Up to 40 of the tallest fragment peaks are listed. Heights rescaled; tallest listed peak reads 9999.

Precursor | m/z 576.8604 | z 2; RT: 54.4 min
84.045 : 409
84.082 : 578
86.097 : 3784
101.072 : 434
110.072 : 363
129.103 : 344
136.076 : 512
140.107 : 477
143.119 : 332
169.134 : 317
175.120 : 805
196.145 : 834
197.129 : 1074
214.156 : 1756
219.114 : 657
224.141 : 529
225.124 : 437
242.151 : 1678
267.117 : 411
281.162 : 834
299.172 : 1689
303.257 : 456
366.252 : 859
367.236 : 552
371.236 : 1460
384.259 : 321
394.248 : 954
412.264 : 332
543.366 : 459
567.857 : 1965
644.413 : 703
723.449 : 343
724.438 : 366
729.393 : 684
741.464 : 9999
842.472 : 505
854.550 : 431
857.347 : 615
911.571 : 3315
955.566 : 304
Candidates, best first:
- QLGLPTALK(prop)R (0.90)
Formula: C52H93N15O14; Precursor mass error: +3.1 ppm; Share of listed intensity explained: 75%; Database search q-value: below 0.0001; Protein match: mRNA turnover protein 4 homolog (MRTO4, Q9UKD2); Protein positions: 155-164; Organism: Homo sapiens; Observed mass: 1151.706 Da; Order taken from the database: Q1-L2, A7-K9
Peak assignments: imm Q-NH3 (84.05), imm L/I (86.10), a1 (101.07), y1 (175.12), a2 (214.16), b2-H2O (224.14), b2-NH3 (225.12), b2 (242.15), b3-H2O (281.16), b3 (299.17), y6^2 (371.24), b4-H2O (394.25), y4 (543.37), parent-H2O^2 (567.86), y5 (644.41), y6-H2O (723.45), y6-NH3 (724.44), y6 (741.46), y7 (854.55), y8 (911.57)

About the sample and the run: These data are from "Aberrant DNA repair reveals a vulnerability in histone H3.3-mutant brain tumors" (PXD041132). The specimen is from Homo sapiens. Recorded for this sample: strain: U2OS; material: cells (histone gel bands from total extract). Protein digestion was performed with trypsin. Instrument: Q Exactive HF, HCD.